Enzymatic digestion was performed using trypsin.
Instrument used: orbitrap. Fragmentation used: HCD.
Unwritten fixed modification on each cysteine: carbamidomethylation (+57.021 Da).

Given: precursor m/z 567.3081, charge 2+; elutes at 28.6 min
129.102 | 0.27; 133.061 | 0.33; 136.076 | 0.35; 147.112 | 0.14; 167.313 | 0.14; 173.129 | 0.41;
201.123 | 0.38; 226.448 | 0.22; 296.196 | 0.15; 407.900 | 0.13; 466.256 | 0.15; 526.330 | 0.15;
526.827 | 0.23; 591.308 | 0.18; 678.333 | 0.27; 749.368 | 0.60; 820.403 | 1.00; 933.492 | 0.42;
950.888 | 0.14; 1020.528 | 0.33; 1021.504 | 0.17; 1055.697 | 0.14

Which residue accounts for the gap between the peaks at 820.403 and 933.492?
The two peaks differ by 113.089; this matches leucine or isoleucine (L/I), residue mass 113.084.

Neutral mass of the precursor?
1132.602 Da, from (m/z − 1.00728) × 2.

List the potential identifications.
LSIAASTLDDK, probability 0.99

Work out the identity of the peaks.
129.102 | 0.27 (y1-H2O); 133.061 | 0.33 (?); 136.076 | 0.35 (?); 147.112 | 0.14 (y1); 167.313 | 0.14 (?); 173.129 | 0.41 (a2);
201.123 | 0.38 (b2); 226.448 | 0.22 (?); 296.196 | 0.15 (b3-H2O); 407.900 | 0.13 (?); 466.256 | 0.15 (?); 526.330 | 0.15 (?);
526.827 | 0.23 (?); 591.308 | 0.18 (y5); 678.333 | 0.27 (y6); 749.368 | 0.60 (y7); 820.403 | 1.00 (y8); 933.492 | 0.42 (y9);
950.888 | 0.14 (?); 1020.528 | 0.33 (y10); 1021.504 | 0.17 (?); 1055.697 | 0.14 (?)

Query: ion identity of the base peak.
m/z 820.403, ion y8, the last 8 residues (AASTLDDK), charge 1+.

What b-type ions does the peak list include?
b2.

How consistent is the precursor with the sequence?
Computed m/z 567.3061, giving +3.6 ppm error.